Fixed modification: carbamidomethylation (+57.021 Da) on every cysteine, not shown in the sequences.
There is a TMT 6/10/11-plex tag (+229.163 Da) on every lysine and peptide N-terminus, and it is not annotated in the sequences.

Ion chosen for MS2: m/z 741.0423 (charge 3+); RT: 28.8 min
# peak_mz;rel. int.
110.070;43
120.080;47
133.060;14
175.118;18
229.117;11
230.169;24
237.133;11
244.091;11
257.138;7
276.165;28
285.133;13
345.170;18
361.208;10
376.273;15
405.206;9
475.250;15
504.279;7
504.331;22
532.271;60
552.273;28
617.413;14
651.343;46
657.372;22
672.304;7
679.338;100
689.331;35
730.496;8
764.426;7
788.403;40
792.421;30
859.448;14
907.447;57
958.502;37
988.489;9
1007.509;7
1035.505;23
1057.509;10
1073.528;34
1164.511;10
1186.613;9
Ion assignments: y1 +R (175.118), y2 +T (276.165), y3 +E (405.206), y4 +F (552.273), y5 +H (689.331), y5++ (345.170), y6 +V (788.403), y8 +GI (958.502), y9 +D (1073.528), y10 +I (1186.613), b1 +M (361.208), b2 +N (475.250), b3 +G (532.271), b4 +F (679.338), b5 +I (792.421), b6 +D (907.447), b7 +Q (1035.505), y5-NH3 (672.304), a3 (504.279), a4 (651.343), a5 (764.426), a7 (1007.509), int. ID (229.117), int. VH (237.133), int. DQ (244.091), int. HF-CO (257.138), int. HF (285.133), immonium H (110.070), immonium F (120.080), whole tag (230.169)
Rank 1: MNGFIDQIDGIVHFETR (99%)
Molecular formula: C96[13C]4H154N25[15N]O29S; Precursor mass error: -6.7 ppm; Backbone bonds with an ion: 15 of 16; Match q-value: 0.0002; Precursor neutral mass: 2220.105 Da

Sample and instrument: Protease: trypsin. Precursors were fragmented using HCD.